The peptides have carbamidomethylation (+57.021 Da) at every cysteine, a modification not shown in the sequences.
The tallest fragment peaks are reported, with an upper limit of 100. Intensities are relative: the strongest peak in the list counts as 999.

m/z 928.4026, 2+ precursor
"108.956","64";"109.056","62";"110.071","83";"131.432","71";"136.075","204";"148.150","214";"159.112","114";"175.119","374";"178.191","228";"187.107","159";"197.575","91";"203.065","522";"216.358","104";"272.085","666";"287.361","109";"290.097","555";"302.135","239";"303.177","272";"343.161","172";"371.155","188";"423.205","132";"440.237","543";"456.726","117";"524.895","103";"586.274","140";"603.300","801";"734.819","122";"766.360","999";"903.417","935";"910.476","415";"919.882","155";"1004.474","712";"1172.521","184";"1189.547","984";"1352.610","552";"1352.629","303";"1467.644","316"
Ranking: {"SDSVDYGQTHYYHQR": 0.99}
PTMs: none
Neutral mass: 1854.791 Da
Order not shown by the fragments: S1-D2, G7-Q8
Fragment annotation: 766.360 y5; 1189.547 y9; 903.417 y6; 603.300 y4; 1004.474 y7; 272.085 b3-H2O; 290.097 b3; 1352.610 y10; 440.237 y3; 203.065 b2; 175.119 y1; 1467.644 y11; 303.177 y2; 302.135 internal-DSV; 136.075 Y immonium; 371.155 b4-H2O; 1172.521 y9-NH3; 187.107 internal-SV; 919.882 prec-NH3(2+); 586.274 y4-NH3; 423.205 y3-NH3; 159.112 internal-SV-CO; 110.071 H immonium

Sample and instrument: Proteolysis was carried out with trypsin. The peptides were measured on Orbitrap Fusion Lumos.